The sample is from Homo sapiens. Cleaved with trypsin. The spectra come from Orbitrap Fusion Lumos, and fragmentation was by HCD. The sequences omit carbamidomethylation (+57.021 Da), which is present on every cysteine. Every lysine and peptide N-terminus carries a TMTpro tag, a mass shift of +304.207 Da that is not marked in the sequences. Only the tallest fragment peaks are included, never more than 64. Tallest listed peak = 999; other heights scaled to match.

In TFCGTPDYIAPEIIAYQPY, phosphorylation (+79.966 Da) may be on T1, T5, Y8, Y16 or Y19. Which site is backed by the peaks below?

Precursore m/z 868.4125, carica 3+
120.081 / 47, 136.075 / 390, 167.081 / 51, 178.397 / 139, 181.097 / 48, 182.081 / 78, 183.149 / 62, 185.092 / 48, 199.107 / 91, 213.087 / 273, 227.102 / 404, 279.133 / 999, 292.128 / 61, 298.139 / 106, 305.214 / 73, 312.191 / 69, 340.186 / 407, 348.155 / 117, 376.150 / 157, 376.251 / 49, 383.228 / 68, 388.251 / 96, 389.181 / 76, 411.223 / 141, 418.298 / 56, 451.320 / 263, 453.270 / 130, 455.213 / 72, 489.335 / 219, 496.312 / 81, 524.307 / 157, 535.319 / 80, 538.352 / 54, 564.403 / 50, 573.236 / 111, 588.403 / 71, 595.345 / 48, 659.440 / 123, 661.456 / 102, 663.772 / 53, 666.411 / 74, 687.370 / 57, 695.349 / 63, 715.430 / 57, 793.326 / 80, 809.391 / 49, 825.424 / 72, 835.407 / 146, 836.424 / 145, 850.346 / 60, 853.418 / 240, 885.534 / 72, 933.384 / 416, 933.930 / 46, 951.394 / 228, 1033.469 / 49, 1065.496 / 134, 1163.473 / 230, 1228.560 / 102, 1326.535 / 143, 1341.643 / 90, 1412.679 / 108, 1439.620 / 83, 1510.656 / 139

The residue carrying it is T1: T[Phospho]FCGTPDYIAPEIIAYQPY. Placement on T1 fits b3 at 793.326 and b4 at 850.346; placement on T5 does not. b3 at 793.326, b5 at 951.394 and b7 at 1163.473 will fit T1 but will not fit Y8. T1 fits b5 at 951.394, b7 at 1163.473 and b8 at 1326.535; the alternative, Y16, fails to.

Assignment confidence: 99%
Identified fragments: F immonium (120.081); Y immonium (136.075); int TP-H2O (181.097); y1 (182.081); int PD-CO (185.092); int TP (199.107); int PD (213.087); int PE (227.102); y2 (279.133); int YQ (292.128); int APE (298.139); intact tag (305.214); int PEI (340.186); int PDY (376.150); y3-H2O (389.181); int IAPE (411.223); int PEII (453.270); int PEIIA (524.307); b2-H3PO4 (535.319); int PEIIAY (687.370); b3-H3PO4 (695.349); b3 (793.326); b4 (850.346); b5-H3PO4 (853.418); b5-H2O (933.384); b5 (951.394); b7-H3PO4 (1065.496); b7 (1163.473); b8-H3PO4 (1228.560); b8 (1326.535); b9-H3PO4 (1341.643); b10-H3PO4 (1412.679); b9 (1439.620); b10 (1510.656)